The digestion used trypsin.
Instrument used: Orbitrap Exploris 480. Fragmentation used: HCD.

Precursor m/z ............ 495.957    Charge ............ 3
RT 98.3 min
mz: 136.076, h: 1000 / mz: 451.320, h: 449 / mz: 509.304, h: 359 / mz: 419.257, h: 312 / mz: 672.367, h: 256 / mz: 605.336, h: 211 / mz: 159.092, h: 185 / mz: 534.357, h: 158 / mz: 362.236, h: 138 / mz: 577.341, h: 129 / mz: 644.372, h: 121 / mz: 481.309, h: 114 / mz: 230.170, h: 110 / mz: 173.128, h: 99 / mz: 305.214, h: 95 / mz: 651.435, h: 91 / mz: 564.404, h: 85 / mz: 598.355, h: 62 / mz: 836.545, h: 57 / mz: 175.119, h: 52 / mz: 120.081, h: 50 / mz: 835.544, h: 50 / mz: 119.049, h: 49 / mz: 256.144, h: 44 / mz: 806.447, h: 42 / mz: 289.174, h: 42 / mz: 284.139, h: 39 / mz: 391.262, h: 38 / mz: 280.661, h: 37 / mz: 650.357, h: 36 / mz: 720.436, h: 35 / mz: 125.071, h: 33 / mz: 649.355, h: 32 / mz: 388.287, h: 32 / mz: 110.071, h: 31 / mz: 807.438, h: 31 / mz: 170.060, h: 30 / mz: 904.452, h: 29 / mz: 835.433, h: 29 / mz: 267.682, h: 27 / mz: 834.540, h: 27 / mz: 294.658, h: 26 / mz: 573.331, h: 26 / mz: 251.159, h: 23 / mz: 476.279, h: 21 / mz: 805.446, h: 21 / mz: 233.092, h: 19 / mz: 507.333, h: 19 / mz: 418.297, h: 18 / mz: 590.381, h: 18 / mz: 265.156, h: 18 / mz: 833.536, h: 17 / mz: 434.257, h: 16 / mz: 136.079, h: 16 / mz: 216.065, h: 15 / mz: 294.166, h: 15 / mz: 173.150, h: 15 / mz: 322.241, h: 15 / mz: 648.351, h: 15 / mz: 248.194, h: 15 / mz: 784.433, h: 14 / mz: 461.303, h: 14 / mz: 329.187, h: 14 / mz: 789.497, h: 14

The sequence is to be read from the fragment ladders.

The 3+ precursor ion, m/z 495.957, has neutral mass 1484.849 Da.

y series, read from the C-terminus, starting from water plus a proton (19.018):
y1 451.320: +432.302 = K(+304.21)
y2 564.404: +113.084 = L/I
y3 651.435: +87.031 = S
From the last y ion to the intact peptide (MH+): 834.42 = an open gap

The b series goes from the N-terminus, and its starting value is a proton (1.007):
b1 362.236: +361.229 = G with the terminal +304.21
b2 509.304: +147.068 = F
b3 672.367: +163.063 = Y
b4 835.433: +163.066 = Y
What is left from the last b ion to MH+ less water: 632.41 = an open gap

The peptide in the match is [+304.2071]-GFYYSLK[+304.2071], at 1484.852 Da by calculation. The ladders do not distinguish L from I.

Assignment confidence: very high, 99%
Assigned peaks: immonium F 120.081, immonium Y 136.076, whole tag 305.214, b(1) 362.236, y(1) 451.320, a(2) 481.309, b(2) 509.304, y(2) 564.404, a(3) 644.372, y(3) 651.435, b(3) 672.367, a(4) 807.438, b(4) 835.433, b(5)-H2O 904.452